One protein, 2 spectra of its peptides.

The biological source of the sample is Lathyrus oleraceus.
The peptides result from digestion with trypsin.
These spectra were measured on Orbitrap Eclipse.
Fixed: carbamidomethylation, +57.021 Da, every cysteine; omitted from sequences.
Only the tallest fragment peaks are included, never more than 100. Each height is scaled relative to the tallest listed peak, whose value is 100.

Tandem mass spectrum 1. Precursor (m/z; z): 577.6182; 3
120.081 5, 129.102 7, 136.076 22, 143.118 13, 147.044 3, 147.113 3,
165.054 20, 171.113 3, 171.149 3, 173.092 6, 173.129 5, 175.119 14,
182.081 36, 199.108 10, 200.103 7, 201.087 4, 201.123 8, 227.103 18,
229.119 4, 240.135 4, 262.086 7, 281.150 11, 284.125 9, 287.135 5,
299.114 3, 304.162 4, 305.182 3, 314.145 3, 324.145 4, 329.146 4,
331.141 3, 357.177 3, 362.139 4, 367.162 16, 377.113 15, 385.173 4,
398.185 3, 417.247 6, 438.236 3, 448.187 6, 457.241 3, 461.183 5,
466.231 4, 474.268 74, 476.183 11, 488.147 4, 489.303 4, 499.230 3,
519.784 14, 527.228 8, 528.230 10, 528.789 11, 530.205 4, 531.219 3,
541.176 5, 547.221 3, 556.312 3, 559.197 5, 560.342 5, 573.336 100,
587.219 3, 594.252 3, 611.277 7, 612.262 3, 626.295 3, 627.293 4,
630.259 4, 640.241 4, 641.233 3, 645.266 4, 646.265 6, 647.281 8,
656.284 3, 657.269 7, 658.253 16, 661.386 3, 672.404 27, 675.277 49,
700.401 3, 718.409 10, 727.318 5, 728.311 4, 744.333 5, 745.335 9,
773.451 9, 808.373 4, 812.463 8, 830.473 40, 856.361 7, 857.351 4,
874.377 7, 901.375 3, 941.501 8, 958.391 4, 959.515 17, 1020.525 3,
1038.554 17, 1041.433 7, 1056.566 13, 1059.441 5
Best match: AQNM(ox)DVPEGTVVGLER - 99%
Fragment ions: 143.12 is int. GL-CO, 171.11 is int. GL, 173.13 is int. TV-CO, 175.12 is y1, 199.11 is int. PE-CO, 200.10 is b2, 201.12 is int. TV, 227.10 is int. PE, 262.09 is int. NM(ox), 284.13 is int. PEG, 287.14 is y2-NH3, 304.16 is y2, 314.15 is b3, 362.14 is int. M(ox)DV, 377.11 is int. NM(ox)D, 385.17 is int. PEGT, 417.25 is y3, 457.24 is y4-NH3, 461.18 is b4, 474.27 is y4, 476.18 is int. NM(ox)DV, 519.78 is y10-H2O++, 528.79 is y10++, 556.31 is y5-NH3, 573.34 is y5, 611.28 is b6-CH4SO, 647.28 is a6, 657.27 is b6-H2O, 658.25 is b6-NH3, 672.40 is y6, 675.28 is b6, 773.45 is y7, 812.46 is y8-H2O, 830.47 is y8, 901.38 is b8, 941.50 is y9-H2O, 958.39 is b9, 959.52 is y9, 1038.55 is y10-H2O, 1041.43 is b10-H2O, 1056.57 is y10, 1059.44 is b10

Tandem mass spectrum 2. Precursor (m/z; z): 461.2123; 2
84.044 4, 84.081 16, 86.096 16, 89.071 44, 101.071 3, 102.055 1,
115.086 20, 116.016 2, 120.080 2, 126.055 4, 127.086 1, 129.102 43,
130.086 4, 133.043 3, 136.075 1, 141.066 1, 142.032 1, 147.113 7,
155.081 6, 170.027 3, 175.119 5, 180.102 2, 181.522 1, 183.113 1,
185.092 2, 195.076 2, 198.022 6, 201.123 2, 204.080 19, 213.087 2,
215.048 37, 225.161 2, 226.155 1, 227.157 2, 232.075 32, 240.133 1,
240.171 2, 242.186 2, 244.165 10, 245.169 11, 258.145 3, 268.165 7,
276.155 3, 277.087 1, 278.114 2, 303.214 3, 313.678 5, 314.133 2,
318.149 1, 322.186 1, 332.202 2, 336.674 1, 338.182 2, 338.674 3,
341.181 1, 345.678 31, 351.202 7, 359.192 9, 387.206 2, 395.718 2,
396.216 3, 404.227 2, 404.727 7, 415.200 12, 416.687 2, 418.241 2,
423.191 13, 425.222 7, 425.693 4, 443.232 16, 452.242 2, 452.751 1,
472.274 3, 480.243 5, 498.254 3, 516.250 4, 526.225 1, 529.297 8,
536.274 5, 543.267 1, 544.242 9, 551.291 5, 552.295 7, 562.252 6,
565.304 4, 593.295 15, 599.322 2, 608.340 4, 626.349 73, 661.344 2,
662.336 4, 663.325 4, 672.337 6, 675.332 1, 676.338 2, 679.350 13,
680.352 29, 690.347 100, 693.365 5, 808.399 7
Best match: ACPGIM(ox)EK - 99%
Fragment ions: 84.04 is imm. E-H2O, 84.08 is imm. K-NH3, 86.10 is imm. L/I, 102.06 is imm. E, 129.10 is y1-H2O, 130.09 is y1-NH3, 133.04 is imm. C(cam), 147.11 is y1, 204.08 is a2, 232.08 is b2, 258.15 is y2-H2O, 268.17 is int. PGI, 276.16 is y2, 313.68 is y6-CH4SO++, 318.15 is int. GIM(ox), 336.67 is y6-H2O++, 345.68 is y6++, 359.19 is y3-CH4SO, 415.20 is int. PGIM(ox), 416.69 is y7-H2O++, 423.19 is y3, 425.69 is y7++, 472.27 is y4-CH4SO, 529.30 is y5-CH4SO, 536.27 is y4, 544.24 is int. PGIM(ox)E, 593.30 is y5, 626.35 is y6-CH4SO, 672.34 is y6-H2O, 690.35 is y6

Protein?
Protein kinase domain-containing protein (KIW84_060781, A0A9D4W3U7, Pisum sativum).

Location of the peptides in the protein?
AQNMDVPEGTVVGLER (366-381), ACPGIMEK (540-547).

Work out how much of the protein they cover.
The covered part amounts to 24 of 631 residues (4%).